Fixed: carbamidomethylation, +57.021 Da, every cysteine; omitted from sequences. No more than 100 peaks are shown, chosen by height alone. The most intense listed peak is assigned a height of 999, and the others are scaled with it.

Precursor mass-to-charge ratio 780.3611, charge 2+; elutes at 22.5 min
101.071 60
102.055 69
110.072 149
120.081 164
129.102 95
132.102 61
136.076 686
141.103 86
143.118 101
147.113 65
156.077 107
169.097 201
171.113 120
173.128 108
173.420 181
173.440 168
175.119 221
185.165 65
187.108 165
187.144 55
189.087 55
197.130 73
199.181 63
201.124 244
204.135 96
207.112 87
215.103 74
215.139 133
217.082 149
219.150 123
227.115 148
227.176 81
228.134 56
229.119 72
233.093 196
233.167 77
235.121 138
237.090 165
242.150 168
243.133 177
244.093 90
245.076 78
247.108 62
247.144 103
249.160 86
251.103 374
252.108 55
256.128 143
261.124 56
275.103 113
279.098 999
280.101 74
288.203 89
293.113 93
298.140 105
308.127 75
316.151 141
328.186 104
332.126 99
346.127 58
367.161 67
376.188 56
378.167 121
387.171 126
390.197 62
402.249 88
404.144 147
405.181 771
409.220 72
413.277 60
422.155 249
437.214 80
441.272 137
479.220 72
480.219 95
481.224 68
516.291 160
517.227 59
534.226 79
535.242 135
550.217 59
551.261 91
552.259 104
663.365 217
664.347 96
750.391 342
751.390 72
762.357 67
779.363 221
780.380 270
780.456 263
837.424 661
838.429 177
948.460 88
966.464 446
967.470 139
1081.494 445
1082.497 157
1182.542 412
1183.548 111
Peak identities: 175.119 = y1, 288.203 = y2, 402.249 = y3, 516.291 = y4, 663.365 = y5, 750.391 = y6, 837.424 = y7, 966.464 = y8, 1081.494 = y9, 1182.542 = y10, 279.098 = b2, 378.167 = b3, 479.220 = b4, 948.460 = y8-H2O, 251.103 = a2, 298.140 = int. DVT-H2O, 316.151 = int. DVT, 346.127 = int. TDE, 102.055 = imm(E), 120.081 = imm(F), 136.076 = imm(Y), 252.108 = a2 M+1, 280.101 = b2 M+1, 751.390 = y6 M+1, 838.429 = y7 M+1, 967.470 = y8 M+1, 1082.497 = y9 M+1, 1183.548 = y10 M+1
Proposed peptide: YDVTDESSFNNIR, 0.90
Elemental formula: C66H98N18O26; Calculated mass: 1558.6900 Da; Bonds covered: 11 of 12; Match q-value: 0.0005; Measured neutral mass: 1558.708 Da; Specificity: one end was not made by the enzyme

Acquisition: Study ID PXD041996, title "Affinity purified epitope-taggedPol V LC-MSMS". The sample was obtained from Arabidopsis thaliana. Proteins were subjected to digestion with trypsin. The measurements used Q Exactive as the mass spectrometer and HCD for fragmentation.